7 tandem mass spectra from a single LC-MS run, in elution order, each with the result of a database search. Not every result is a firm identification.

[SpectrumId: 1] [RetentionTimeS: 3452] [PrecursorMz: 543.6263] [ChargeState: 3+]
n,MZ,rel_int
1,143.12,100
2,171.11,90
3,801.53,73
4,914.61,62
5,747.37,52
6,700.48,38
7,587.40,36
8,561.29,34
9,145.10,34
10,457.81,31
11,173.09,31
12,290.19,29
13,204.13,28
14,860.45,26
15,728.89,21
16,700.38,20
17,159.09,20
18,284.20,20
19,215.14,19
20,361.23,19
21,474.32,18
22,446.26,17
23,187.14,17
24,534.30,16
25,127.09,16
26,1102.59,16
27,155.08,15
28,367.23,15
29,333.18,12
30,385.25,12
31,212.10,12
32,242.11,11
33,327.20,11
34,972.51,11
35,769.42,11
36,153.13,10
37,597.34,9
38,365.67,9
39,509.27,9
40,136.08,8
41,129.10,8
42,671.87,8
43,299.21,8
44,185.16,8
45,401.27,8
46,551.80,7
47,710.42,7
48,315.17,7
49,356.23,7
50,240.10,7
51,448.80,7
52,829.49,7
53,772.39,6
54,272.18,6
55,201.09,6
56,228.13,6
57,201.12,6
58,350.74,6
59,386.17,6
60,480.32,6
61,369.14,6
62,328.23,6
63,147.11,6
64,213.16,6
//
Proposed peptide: ATGPSIK(+114.04)IWDLEGK
Est. probability: 99%
Next best: nothing close
PTMs: a diglycine remnant of ubiquitin on K7 | Precursor mass error: +0.1 ppm | Backbone bonds with an ion: 10 of 13
Interpreted peaks: y1-H2O 129.10 | a2 145.10 | y1 147.11 | b2-H2O 155.08 | imm W 159.09 | b2 173.09 | y2 204.13 | b3-H2O 212.10 | internal GPS 242.11 | y3-H2O 315.17 | y3 333.18 | y6-NH3++ 365.67 | y4 446.26 | b6-H2O 509.27 | y8++ 551.80 | y5 561.29 | y11++ 700.38 | y12++ 728.89 | y6 747.37 | b7 769.42 | y7 860.45 | y8 1102.59

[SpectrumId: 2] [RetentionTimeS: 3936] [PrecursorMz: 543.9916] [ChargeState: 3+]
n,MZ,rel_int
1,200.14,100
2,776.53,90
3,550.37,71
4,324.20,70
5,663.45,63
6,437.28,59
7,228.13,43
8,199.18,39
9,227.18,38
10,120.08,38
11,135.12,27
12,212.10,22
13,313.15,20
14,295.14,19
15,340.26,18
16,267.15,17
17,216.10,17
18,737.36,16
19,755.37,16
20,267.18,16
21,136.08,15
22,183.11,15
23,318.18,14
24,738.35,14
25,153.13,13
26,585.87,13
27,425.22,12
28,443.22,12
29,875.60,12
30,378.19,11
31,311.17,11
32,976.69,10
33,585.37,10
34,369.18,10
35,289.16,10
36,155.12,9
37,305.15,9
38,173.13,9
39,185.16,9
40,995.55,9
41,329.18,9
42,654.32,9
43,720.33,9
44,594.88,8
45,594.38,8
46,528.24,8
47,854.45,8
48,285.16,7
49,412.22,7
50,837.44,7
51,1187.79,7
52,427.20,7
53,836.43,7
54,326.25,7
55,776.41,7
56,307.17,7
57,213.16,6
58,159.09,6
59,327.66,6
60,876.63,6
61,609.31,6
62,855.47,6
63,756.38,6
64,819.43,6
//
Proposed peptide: NLTNPNTVIILIGNK(+6.02)
Est. probability: 99%
Next best: nothing close
PTMs: a heavy SILAC label on K15 | Precursor mass error: -1.7 ppm | Backbone bonds with an ion: 12 of 14 | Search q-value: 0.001
Interpreted peaks: y1-H2O 135.12 | y1 153.13 | internal VI-CO 185.16 | internal II-CO 199.18 | a2 200.14 | internal NP 212.10 | internal VI 213.16 | internal TN 216.10 | internal II 227.18 | b2 228.13 | y2 267.18 | internal IGN 285.16 | internal TNP-H2O 295.14 | y3-NH3 307.17 | b3-H2O 311.17 | internal TNP 313.15 | y3 324.20 | internal VII 326.25 | b3 329.18 | internal IIL 340.26 | internal PNTV 412.22 | b4-H2O 425.22 | internal TNPN 427.20 | y4 437.28 | b4 443.22 | y5 550.37 | y11-H2O++ 585.37 | y11-NH3++ 585.87 | y11++ 594.38 | y11++ isotope 594.88 | b6 654.32 | y6 663.45 | b7-H2O 737.36 | b7-NH3 738.35 | b7 755.37 | y7 776.53 | b8-H2O 836.43 | b8-H2O isotope 837.44 | y8 875.60

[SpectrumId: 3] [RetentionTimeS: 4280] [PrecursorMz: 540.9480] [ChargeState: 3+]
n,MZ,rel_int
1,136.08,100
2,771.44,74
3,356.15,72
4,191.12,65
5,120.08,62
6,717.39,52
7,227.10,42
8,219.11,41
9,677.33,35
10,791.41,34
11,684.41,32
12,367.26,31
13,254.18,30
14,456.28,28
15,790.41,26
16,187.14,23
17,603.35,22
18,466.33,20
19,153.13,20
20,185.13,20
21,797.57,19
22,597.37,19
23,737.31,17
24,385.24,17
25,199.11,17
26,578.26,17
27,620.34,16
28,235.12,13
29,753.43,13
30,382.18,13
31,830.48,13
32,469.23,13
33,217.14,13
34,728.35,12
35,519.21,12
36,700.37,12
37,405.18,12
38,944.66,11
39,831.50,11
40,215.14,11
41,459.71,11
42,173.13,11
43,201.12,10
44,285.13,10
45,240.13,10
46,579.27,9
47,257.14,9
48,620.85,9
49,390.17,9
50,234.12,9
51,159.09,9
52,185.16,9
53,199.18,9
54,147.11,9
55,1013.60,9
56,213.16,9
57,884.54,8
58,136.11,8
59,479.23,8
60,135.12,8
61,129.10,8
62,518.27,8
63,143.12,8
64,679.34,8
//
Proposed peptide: AFYPEEISSMVLTK(+6.02)
Est. probability: 99%
Next best: nothing close
PTMs: a heavy SILAC label on K14 | Precursor mass error: +0.6 ppm | Backbone bonds with an ion: 11 of 13 | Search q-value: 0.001
Interpreted peaks: imm F 120.08 | y1-H2O 135.12 | imm Y 136.08 | y1-NH3 136.11 | y1 153.13 | internal IS-CO 173.13 | internal VL-CO 185.16 | internal LT-CO 187.14 | a2 191.12 | internal PE-CO 199.11 | internal IS 201.12 | internal VL 213.16 | internal LT 215.14 | b2 219.11 | internal PE 227.10 | y2 254.18 | internal PEE 356.15 | y3 367.26 | b3 382.18 | internal YPE 390.17 | internal SSMV 405.18 | y4 466.33 | internal PEEI 469.23 | b4 479.23 | internal YPEE 519.21 | y5 597.37 | y11++ 620.34 | y11++ isotope 620.85 | y6 684.41 | b6 737.31 | y7-H2O 753.43 | y7 771.44

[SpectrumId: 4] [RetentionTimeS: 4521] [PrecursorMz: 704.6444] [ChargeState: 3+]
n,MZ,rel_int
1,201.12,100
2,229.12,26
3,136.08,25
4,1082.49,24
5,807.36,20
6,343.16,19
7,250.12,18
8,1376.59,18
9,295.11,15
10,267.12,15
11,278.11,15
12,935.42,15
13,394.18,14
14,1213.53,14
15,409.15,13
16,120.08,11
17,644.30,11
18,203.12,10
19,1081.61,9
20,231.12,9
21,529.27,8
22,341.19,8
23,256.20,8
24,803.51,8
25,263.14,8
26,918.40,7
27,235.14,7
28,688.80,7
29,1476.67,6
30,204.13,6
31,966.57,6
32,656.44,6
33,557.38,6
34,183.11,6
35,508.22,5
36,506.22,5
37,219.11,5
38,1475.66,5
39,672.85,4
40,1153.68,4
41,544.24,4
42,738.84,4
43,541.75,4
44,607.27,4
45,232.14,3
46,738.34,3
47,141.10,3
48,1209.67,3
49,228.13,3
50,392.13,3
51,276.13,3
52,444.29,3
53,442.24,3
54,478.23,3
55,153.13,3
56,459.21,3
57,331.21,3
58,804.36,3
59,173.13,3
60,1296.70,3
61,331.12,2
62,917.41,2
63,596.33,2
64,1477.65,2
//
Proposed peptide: DLNYMVYMFQYDSTHGK
Est. probability: 99%
Next best: nothing close
PTMs: none | Precursor mass error: -0.7 ppm | Backbone bonds with an ion: 14 of 16 | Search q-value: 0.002
Interpreted peaks: imm F 120.08 | imm Y 136.08 | a2 201.12 | internal MV-CO 203.12 | y2 204.13 | internal LN 228.13 | b2 229.12 | internal MV 231.12 | internal VY-CO 235.14 | internal NY-CO 250.12 | internal VY 263.14 | internal YM-CO 267.12 | internal FQ 276.13 | internal NY 278.11 | internal YM 295.11 | y3 341.19 | b3 343.16 | internal YMV 394.18 | internal NYM 409.15 | y4 442.24 | y8-H2O++ 459.21 | a4 478.23 | b4 506.22 | internal NYMV 508.22 | y5 529.27 | y9++ 541.75 | y10++ 607.27 | y6 644.30 | y11++ 688.80 | y12++ 738.34 | y12++ isotope 738.84 | y7 807.36 | y8-H2O 917.41 | y8-NH3 918.40 | y8 935.42 | y9 1082.49 | y10 1213.53 | y11 1376.59 | y12 1475.66 | y12 isotope 1476.67 | y12 2nd isotope 1477.65

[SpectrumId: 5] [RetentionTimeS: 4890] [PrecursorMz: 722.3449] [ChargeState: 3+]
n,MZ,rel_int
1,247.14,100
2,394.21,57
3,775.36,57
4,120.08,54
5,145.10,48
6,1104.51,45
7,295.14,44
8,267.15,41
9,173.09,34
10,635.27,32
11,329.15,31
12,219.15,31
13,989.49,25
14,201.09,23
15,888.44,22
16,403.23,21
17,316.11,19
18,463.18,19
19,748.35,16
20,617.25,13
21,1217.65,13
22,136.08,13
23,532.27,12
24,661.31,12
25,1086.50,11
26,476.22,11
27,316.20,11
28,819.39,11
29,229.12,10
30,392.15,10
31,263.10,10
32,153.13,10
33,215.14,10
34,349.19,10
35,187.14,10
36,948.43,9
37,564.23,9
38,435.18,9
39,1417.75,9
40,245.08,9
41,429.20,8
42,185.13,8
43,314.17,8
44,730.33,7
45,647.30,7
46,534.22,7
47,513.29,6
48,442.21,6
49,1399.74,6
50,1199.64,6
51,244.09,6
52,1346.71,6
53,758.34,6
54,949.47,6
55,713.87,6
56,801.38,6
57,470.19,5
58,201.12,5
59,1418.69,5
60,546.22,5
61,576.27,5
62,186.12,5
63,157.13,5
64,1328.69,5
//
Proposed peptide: TAFDEAIAELDTLNEESYK(+6.02)
Est. probability: 99%
Next best: nothing close
PTMs: a heavy SILAC label on K19 | Precursor mass error: -1.2 ppm | Backbone bonds with an ion: 16 of 18 | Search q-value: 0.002
Interpreted peaks: imm F 120.08 | imm Y 136.08 | a2 145.10 | y1 153.13 | internal AI-CO 157.13 | b2 173.09 | internal AI 185.13 | internal TL-CO 187.14 | internal EA 201.09 | internal LD-CO 201.12 | internal TL 215.14 | internal LD 229.12 | internal NE 244.09 | internal DE 245.08 | internal FD 263.10 | internal EAI 314.17 | internal DEA 316.11 | y2 316.20 | internal FDE 392.15 | y3 403.23 | internal DEAI 429.20 | b4 435.18 | internal AFDE 463.18 | y4 532.27 | b5-H2O 546.22 | b5 564.23 | b6-H2O 617.25 | b6 635.27 | y5 661.31 | b7-H2O 730.33 | b7 748.35 | y6-NH3 758.34 | y6 775.36 | b8 819.39 | y7 888.44 | b9 948.43 | y8 989.49 | y9-H2O 1086.50 | y9 1104.51

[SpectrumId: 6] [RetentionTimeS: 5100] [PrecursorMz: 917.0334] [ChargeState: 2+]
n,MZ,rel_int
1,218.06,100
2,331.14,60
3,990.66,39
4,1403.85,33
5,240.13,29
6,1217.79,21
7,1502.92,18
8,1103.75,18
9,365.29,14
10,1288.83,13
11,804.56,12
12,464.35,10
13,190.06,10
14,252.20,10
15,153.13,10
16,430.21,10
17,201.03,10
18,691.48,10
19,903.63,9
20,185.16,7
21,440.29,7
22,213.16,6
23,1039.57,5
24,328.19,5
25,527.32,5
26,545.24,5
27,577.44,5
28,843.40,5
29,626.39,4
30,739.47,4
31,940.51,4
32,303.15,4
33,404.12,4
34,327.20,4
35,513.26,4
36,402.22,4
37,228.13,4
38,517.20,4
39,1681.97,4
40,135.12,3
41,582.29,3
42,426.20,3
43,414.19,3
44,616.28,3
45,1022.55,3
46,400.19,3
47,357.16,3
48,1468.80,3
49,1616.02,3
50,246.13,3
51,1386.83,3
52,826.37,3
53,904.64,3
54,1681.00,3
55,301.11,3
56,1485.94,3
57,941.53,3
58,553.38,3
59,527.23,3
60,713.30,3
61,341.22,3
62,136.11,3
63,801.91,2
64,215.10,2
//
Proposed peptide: GC(+57.02)IVDANLSVLNLVIVK(+6.02)
Est. probability: 99%
Next best: nothing close
PTMs: carbamidomethylation on C2 and a heavy SILAC label on K17 | Precursor mass error: -0.8 ppm | Backbone bonds with an ion: 15 of 16 | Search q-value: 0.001
Interpreted peaks: y1-H2O 135.12 | y1-NH3 136.11 | y1 153.13 | internal IV-CO 185.16 | a2 190.06 | internal IV 213.16 | internal VD 215.10 | b2 218.06 | internal NL 228.13 | y2 252.20 | internal DAN 301.11 | a3 303.15 | internal VLN 327.20 | internal IVD 328.19 | b3 331.14 | internal LNL 341.22 | y3 365.29 | internal VDAN 400.19 | a4 402.22 | internal DANL 414.19 | b4 430.21 | internal VLNL 440.29 | y4 464.35 | b5-H2O 527.23 | b5 545.24 | y5 577.44 | b6 616.28 | y6 691.48 | y7 804.56 | b8-NH3 826.37 | b8 843.40 | y8 903.63 | y8 isotope 904.64 | y9 990.66 | y10 1103.75 | y11 1217.79 | y12 1288.83 | y13-NH3 1386.83 | y13 1403.85 | y14 1502.92 | y15 1616.02

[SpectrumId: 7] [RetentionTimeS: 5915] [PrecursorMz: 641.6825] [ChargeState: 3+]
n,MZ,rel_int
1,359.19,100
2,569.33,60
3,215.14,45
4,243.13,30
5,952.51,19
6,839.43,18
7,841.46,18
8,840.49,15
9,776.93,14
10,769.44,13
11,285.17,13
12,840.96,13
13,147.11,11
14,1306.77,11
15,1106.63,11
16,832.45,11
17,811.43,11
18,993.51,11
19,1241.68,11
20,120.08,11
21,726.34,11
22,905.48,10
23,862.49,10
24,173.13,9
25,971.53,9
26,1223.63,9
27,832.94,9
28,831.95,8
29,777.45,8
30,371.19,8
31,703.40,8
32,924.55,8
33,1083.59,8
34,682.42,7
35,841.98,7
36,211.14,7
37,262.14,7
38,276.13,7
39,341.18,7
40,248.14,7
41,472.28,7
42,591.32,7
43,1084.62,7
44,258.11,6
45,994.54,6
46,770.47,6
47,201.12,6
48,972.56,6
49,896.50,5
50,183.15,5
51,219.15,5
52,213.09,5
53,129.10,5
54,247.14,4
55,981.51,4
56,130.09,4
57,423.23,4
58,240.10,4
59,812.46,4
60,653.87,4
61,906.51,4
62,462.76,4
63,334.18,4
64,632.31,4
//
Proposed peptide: none found

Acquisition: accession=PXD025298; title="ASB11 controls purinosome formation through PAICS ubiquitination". Source species: Homo sapiens. SILAC-labelled (Arg10/Lys6 vs light) human kidney cells treated with 1 mM MG132 for 16 h; urea lysis, Lys-C/trypsin digestion, anti-K-ε-GG ubiquitin remnant enrichment, nanoLC-MS/MS on Orbitrap Elite. The sample: material: kidney cells; treatment: proteasome inhibitor MG132; dose: 1 mM; time: 16 hours; medium: SILAC DMEM with 10% dialyzed fetal bovine serum; extract: K-ε-GG ubiquitin remnant peptide enrichment; method: SILAC (heavy Arg10/Lys6 vs light), Orbitrap Elite; silac mix: ASB11 overexpression (heavy) vs empty vector (light). Proteolysis: trypsin. Precursors were fragmented using HCD.